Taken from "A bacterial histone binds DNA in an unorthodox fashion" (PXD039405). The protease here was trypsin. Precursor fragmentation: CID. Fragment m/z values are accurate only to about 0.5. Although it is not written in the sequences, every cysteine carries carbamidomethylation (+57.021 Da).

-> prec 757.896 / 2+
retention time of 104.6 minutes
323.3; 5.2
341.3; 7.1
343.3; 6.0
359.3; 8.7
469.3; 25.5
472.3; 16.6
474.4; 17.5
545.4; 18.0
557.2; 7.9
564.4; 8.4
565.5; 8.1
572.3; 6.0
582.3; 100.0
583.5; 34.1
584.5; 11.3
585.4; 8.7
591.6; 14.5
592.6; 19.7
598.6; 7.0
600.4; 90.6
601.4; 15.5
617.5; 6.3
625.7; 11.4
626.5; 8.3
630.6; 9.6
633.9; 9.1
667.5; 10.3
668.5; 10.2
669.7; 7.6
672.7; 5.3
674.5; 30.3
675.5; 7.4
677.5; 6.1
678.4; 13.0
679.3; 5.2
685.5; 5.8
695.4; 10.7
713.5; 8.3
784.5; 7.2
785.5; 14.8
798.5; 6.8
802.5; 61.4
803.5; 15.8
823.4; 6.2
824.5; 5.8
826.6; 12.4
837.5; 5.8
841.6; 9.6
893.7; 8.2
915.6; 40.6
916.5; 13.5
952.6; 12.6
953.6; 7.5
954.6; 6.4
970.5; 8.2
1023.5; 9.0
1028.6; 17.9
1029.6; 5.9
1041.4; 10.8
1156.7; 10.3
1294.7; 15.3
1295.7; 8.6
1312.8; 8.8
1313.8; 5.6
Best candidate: ETQQLIQEADRIA (confidence 0.99)
Modifications: none
Cleavages seen: 8 of 12
Termini: one end was not made by the enzyme
Identified fragments:
359.3 y3 or b3
469.3 b4-H2O
474.4 y4
545.4 y5
572.3 a5
582.3 b5-H2O
583.5 b5-H2O isotope
600.4 b5
601.4 b5 isotope
674.5 y6
675.5 y6 isotope
685.5 a6
695.4 b6-H2O
713.5 b6
784.5 y7-H2O
785.5 y7-NH3
802.5 y7
803.5 y7 isotope
823.4 b7-H2O
841.6 b7
915.6 y8
916.5 y8 isotope
952.6 b8-H2O
970.5 b8
1023.5 b9-H2O
1028.6 y9
1029.6 y9 isotope
1156.7 y10
1294.7 b11-H2O
1312.8 b11
1313.8 b11 isotope